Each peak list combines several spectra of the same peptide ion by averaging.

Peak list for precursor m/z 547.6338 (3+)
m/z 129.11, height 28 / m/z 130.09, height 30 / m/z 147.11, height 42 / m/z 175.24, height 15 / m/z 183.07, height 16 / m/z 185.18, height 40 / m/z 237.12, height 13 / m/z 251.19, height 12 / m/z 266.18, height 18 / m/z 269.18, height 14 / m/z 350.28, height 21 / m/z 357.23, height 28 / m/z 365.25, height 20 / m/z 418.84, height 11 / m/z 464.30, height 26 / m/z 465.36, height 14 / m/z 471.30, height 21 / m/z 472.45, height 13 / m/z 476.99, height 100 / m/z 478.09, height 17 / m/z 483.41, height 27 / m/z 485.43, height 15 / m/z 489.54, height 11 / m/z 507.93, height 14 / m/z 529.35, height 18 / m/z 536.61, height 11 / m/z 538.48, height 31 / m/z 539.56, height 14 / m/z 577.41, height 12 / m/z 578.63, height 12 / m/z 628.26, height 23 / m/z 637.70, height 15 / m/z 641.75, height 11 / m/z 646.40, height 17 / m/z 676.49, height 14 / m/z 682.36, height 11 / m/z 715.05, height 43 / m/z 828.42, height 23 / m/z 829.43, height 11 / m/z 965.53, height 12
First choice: LVHQVVHGNGDKPLQ, 99%
Formula: C72H117N23O21 | Theoretical neutral mass: 1639.8794 Da | Share of listed intensity explained: 56% | Backbone bonds with an ion: 8 of 14 | Residues the ladder does not order: L1-V2, Q4-V5, G8-D11, P13-L14
Peak identities: 129.11 is y1-H2O; 130.09 is y1-NH3; 147.11 is y1; 185.18 is a2; 350.28 is b3; 357.23 is y3; 476.99 is y13+++; 483.41 is y9++; 485.43 is y4; 577.41 is b5; 646.40 is y12++; 676.49 is b6; 682.36 is b13-H2O++; 715.05 is y13++; 828.42 is y8; 829.43 is y8 iso1; 965.53 is y9

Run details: The sample comes from Zea mays. Ions fragmented via HCD. Fragment masses are of low resolution, good to about 0.5 m/z.